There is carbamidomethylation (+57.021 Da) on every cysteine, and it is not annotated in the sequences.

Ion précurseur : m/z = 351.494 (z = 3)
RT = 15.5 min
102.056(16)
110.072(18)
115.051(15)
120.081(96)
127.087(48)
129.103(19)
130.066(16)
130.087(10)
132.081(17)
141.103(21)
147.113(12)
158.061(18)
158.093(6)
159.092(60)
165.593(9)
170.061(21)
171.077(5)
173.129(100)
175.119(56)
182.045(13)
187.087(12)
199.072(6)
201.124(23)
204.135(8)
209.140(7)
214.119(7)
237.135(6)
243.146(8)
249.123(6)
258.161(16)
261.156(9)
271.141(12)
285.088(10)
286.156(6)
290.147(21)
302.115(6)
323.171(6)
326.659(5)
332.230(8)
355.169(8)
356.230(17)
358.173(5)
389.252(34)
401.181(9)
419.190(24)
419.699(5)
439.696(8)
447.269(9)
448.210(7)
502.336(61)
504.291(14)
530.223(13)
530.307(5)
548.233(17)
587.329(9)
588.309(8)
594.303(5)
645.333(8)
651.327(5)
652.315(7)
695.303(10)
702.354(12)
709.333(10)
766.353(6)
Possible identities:
* DK[GG]FEEDR 99%
PTMs: a diglycine remnant of ubiquitin on K2
Monoisotopic mass: 1051.4571 Da
Intensity explained: 26%
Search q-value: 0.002
Source protein: Acetyl-CoA carboxylase 1 (ACACA, Q13085)
Organism: Homo sapiens
Neutral mass: 1051.460 Da
Stretches of unproven order: D1-K2
Identified fragments: 102.056 (imm. E); 120.081 (imm. F); 158.093 (y1-NH3); 171.077 (b2-NH3++); 175.119 (y1); 290.147 (y2); 358.173 (b2); 401.181 (y3-H2O); 419.190 (y3); 530.223 (y4-H2O); 548.233 (y4); 695.303 (y5)

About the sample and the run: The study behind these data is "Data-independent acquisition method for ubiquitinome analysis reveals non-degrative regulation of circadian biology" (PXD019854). Sample source (organism): Homo sapiens. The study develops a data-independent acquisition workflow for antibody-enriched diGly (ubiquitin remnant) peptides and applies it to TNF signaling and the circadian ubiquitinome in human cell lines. Conditions of this sample: strain: U2OS; material: cells; treatment: MG132 (proteasome inhibitor); dose: 10 µM; time: 4 h; medium: DMEM with 10% fetal bovine serum; extract: diGly (K-ε-GG) antibody enrichment; fraction: pool P2. Proteins were proteolysed with trypsin. The instrument was Q Exactive, and the fragmentation method was HCD.